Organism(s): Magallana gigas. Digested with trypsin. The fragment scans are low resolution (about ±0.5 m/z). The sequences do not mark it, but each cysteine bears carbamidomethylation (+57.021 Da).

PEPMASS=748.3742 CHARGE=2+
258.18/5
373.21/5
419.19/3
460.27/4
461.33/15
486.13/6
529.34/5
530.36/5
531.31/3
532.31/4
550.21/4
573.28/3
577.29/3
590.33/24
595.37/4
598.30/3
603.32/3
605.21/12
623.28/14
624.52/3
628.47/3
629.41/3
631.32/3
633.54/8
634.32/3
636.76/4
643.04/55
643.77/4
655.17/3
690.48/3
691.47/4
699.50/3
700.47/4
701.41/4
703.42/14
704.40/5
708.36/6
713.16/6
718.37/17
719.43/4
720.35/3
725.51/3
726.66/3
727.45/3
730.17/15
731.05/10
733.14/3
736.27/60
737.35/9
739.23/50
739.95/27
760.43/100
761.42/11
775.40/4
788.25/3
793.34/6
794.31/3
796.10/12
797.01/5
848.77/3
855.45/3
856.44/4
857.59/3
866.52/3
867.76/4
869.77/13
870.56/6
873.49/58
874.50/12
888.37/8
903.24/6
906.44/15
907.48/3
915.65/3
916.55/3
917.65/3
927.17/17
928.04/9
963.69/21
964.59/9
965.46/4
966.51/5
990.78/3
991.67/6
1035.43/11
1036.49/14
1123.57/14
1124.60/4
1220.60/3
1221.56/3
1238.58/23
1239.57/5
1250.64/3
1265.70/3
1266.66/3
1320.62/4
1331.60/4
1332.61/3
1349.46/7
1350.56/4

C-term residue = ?
K = lysine.

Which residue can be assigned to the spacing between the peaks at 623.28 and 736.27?
Delta = 112.99; match: leucine or isoleucine (L/I) (residue mass 113.08).

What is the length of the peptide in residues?
Peptide length = 13 residues.

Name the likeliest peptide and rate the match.
AWDSYLGLENTVK [very high, 99%]

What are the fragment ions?
ion	m/z
b2+	258.18
b3+	373.21
b4+	460.27
y4+	461.33
y5-NH3+	573.28
y5+	590.33
b5-H2O+	605.21
b5+	623.28
y6+	703.42
y6+ 13C	704.40
a6+	708.36
b6-H2O+	718.37
b6-H2O+ 13C	719.43
b6+	736.27
b6+ 13C	737.35
precursor-H2O++	739.23
y7+	760.43
y7+ 13C	761.42
b7-H2O+	775.40
b7+	793.34
b7+ 13C	794.31
y8-H2O+	855.45
y8-NH3+	856.44
y8+	873.49
y8+ 13C	874.50
b8-H2O+	888.37
b8+	906.44
b8+ 13C	907.48
b9+	1035.43
y9+	1036.49
y10+	1123.57
y10+ 13C	1124.60
y11-H2O+	1220.60
y11-NH3+	1221.56
y11+	1238.58
y11+ 13C	1239.57
b11+	1250.64
b12-H2O+	1331.60

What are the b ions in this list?
b2, b3, b4, b5, b6, b7, b8, b9 and b11.

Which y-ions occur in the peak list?
y4, y5, y6, y7, y8, y9, y10 and y11.

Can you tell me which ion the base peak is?
The peak at m/z 760.43 comes from y7+, that is, the last 7 residues (GLENTVK), charge 1+.